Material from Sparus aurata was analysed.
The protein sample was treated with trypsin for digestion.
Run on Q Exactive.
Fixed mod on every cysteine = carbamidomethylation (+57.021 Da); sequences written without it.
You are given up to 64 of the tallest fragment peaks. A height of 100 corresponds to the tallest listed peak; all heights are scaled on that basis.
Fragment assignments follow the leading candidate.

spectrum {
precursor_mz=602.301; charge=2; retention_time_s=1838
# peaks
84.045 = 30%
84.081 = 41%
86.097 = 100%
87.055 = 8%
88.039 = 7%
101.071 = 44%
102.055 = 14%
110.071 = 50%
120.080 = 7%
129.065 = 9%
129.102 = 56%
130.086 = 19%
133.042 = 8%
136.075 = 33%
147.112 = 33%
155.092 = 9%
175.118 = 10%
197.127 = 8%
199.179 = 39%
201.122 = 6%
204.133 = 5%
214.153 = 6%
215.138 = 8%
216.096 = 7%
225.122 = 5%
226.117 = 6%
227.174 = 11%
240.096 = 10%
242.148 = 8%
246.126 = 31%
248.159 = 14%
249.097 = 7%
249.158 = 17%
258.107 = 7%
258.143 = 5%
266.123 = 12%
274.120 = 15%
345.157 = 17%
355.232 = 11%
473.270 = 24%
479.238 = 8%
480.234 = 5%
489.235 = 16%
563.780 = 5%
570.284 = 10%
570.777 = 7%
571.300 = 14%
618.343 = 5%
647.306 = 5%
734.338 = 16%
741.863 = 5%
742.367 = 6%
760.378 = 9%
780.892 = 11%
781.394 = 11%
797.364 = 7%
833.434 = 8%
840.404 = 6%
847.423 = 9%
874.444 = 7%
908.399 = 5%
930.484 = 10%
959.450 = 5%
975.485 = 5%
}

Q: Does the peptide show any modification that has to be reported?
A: No, none to report.

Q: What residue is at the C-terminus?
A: K, lysine.

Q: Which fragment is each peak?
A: 147.112 y1 +K; 248.159 y2 +T; 473.270 y4 +PQ; 760.378 y7 +ATD; 930.484 y9 +AV; 274.120 b2 +CL; 345.157 b3 +A; 129.102 y1-H2O; 130.086 y1-NH3; 570.284 y5-H2O; 742.367 y7-H2O; 133.042 a1; 246.126 a2; 242.148 int. AVA; 355.232 int. LAVA; 84.045 imm Q-NH3; 84.081 imm K-NH3; 86.097 imm L/I; 88.039 imm D; 101.071 imm Q

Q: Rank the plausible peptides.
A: {"CLAVATDPQTK": "90%"}

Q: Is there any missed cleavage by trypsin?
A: None were missed.